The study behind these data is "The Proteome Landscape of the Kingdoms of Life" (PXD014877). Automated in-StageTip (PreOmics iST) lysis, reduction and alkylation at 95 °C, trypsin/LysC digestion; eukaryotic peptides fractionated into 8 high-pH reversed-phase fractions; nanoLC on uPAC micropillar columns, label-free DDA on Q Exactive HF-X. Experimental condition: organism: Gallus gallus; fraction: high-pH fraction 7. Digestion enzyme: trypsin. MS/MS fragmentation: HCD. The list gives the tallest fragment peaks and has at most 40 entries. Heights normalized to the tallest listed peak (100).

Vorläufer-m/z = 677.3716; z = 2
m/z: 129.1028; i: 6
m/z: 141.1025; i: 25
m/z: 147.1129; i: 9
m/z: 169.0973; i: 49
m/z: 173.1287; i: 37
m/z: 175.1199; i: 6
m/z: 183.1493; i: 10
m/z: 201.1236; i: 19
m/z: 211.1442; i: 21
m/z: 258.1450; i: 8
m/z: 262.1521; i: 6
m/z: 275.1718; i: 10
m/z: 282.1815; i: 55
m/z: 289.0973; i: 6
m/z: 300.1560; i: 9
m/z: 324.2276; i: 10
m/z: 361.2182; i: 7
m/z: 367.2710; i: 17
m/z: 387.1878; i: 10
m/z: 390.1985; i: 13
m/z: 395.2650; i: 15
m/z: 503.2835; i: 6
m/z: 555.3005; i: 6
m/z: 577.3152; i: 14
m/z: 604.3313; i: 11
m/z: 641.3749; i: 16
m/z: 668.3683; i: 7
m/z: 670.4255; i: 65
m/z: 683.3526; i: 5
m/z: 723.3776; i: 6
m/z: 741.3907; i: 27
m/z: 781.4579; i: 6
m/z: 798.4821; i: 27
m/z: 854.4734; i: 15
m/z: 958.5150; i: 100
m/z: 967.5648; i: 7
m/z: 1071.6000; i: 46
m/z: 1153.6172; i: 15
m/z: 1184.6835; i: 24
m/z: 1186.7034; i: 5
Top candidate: SLGELIHTLN(+0.98)GAK
Posterior probability: 98%
Molecular formula: C59H100N16O20; Monoisotopic mass: 1352.7300 Da; Error: -1.0 ppm; Matched intensity: 30%; Bond coverage: 10 of 12; Protein: Triosephosphate isomerase (TPI1, P00940); Position in protein: 20-32; Species: Gallus gallus; Residues whose order the peaks leave open: S1-L2, G11-A12
Explained peaks: 147.1129 is y1; 275.1718 is y3; 390.1985 is y4; 503.2835 is y5; 604.3313 is y6; 741.3907 is y7; 854.4734 is y8; 967.5648 is y9; 1153.6172 is y11; 577.3152 is y11 2+; 201.1236 is b2; 258.1450 is b3; 387.1878 is b4; 129.1028 is y1-H2O; 723.3776 is y7-H2O; 173.1287 is a2; 668.3683 is p-H2O 2+; 300.1560 is int(LGE)